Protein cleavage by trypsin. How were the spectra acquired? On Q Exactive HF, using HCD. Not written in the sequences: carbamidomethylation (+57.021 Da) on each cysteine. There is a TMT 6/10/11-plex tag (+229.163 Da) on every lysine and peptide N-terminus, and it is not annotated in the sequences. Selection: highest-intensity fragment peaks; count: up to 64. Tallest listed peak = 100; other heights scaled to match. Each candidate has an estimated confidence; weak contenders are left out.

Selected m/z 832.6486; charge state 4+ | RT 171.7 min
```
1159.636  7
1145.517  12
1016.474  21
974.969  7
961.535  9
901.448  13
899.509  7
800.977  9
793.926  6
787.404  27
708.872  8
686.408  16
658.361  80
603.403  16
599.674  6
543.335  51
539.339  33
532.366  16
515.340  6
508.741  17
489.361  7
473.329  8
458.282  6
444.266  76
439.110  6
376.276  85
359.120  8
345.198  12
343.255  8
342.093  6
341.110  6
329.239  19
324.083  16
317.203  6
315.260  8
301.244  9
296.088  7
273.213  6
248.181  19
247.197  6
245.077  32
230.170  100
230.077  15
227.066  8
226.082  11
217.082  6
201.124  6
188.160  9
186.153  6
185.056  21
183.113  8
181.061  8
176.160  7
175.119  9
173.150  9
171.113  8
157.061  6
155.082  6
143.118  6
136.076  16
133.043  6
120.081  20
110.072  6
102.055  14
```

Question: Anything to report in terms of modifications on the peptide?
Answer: Yes, oxidation on M18.

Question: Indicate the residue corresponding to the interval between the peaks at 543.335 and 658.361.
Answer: Spacing 115.026 -> aspartate (D), residue mass 115.027.

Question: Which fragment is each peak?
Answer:
376.276: y1 +K
539.339: y2 +Y
686.408: y3 +F
961.535: y5 +FQ
1159.636: y7 +PT
329.239: b1 +V
444.266: b2 +D
543.335: b3 +V
658.361: b4 +D
787.404: b5 +E
901.448: b6 +N
1016.474: b7 +D
1145.517: b8 +E
301.244: a1
515.340: a3
143.118: int. VA-CO
171.113: int. VA
183.113: int. IS-H2O
201.124: int. IS
217.082: int. DE-CO
227.066: int. DE-H2O
230.077: int. ND
245.077: int. DE
341.110: int. DEN-H2O
359.120: int. DEN
102.055: immonium E
120.081: immonium F
133.043: immonium C(cam)
136.076: immonium Y
230.170: tag ion

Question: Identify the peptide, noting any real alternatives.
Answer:
1) VDVDENDEVASDCGISSM[+15.9949]PTFQFYK (confidence 0.90)

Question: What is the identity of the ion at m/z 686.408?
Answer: m/z 686.408 is due to y3, that is, the last 3 residues (FYK), charge 1+.

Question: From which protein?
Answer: Ubiquitin (EMIHUDRAFT_436615, R1DZ00), residues 208 to 232.

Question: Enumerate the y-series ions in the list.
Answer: y1, y2, y3, y5 and y7.